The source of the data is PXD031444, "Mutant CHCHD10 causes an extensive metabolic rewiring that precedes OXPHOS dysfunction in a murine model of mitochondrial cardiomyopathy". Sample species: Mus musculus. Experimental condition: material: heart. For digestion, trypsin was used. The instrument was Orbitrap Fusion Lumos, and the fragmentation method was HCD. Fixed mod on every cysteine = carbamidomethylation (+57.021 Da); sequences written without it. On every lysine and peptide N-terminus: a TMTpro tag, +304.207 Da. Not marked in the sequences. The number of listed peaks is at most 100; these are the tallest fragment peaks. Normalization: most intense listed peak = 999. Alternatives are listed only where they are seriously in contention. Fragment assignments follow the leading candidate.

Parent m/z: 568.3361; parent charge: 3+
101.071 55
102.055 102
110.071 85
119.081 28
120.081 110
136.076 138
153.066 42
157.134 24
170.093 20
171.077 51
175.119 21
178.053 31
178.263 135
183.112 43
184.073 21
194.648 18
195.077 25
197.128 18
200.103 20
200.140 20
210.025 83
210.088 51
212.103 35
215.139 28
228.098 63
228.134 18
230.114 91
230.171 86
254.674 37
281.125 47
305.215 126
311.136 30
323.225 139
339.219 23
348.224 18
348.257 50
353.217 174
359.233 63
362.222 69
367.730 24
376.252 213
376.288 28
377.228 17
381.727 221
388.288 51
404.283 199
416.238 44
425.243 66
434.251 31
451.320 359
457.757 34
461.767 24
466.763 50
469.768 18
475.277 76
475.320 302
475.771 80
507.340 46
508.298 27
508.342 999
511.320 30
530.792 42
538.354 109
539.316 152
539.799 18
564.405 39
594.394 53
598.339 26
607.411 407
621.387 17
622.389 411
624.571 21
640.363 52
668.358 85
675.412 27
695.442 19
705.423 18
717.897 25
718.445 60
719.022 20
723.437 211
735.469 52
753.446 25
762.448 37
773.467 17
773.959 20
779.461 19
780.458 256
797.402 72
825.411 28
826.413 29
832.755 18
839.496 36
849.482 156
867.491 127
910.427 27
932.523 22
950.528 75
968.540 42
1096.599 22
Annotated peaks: 101.071 Q immonium | 120.081 F immonium | 200.140 int QV-CO | 212.103 int TQ-H2O | 228.134 int QV | 230.114 int TQ | 254.674 y2++ | 305.215 tag ion | 376.288 a1+ | 404.283 b1+ | 451.320 y1+ | 475.320 b2+ | 508.342 y2+ | 594.394 a3+ | 607.411 y3+ | 622.389 b3+ | 695.442 a4+ | 705.423 b4-H2O+ | 718.445 y4-NH3+ | 723.437 b4+ | 735.469 y4+ | 762.448 b5-H2O+ | 780.458 b5+ | 839.496 a6+ | 849.482 b6-H2O+ | 867.491 b6+ | 950.528 b7-H2O+ | 968.540 b7+ | 1096.599 b8+
Likeliest peptide: VAFTGSTQVGK
Confidence in the match: strong, 90%
Mods: only the fixed ones
Mass error: -2.7 ppm
Share of listed intensity explained: 54%
Bond coverage: 10 of 10
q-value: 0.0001
Protein match: Aldehyde dehydrogenase 1A1 (Aldh1a1, P24549)
Precursor neutral mass: 1701.986 Da
Residues whose order the peaks leave open: none